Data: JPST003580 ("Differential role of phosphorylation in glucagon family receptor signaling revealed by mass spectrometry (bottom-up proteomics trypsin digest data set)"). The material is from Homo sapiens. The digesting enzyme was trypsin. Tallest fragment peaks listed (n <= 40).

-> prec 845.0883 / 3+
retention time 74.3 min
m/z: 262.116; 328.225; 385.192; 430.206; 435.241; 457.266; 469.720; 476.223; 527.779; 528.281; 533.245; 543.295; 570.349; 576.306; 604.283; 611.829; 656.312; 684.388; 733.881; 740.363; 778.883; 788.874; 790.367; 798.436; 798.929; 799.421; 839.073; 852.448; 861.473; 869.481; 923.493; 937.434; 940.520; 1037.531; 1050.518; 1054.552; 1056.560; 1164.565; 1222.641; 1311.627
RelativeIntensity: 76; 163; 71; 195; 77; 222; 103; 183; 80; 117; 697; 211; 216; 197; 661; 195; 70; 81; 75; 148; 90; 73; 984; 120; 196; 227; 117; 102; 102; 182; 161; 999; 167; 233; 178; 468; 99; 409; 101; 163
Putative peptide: TLLELNNAANPAFNLFWAGWDR, probability 99%
Modified residues: none
Formula: C118H169N31O32
Calculated monoisotopic mass: 2532.2550 Da
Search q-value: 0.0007
From protein: Protease 1 (P15636)
Position in protein: 320-341
Taxon: Achromobacter lyticus
Precursor neutral mass: 2532.243 Da
Residues whose order the peaks leave open: T1-L3, P11-A12, W20-R22
Fragment assignments: 937.434 -> y7; 790.367 -> y6; 533.245 -> y4; 604.283 -> y5; 1054.552 -> b10; 1164.565 -> y9; 1037.531 -> b10-17; 457.266 -> b4; 570.349 -> b5; 543.295 -> internal-PAFNL; 430.206 -> internal-NPAF; 476.223 -> y3; 869.481 -> b8; 1050.518 -> y8; 940.520 -> b9; 328.225 -> b3; 1311.627 -> y10; 923.493 -> b9-17; 740.363 -> y12^2; 798.436 -> b7; 852.448 -> b8-17; 1222.641 -> b12; 684.388 -> b6; 788.874 -> y13-17^2; 656.312 -> y10^2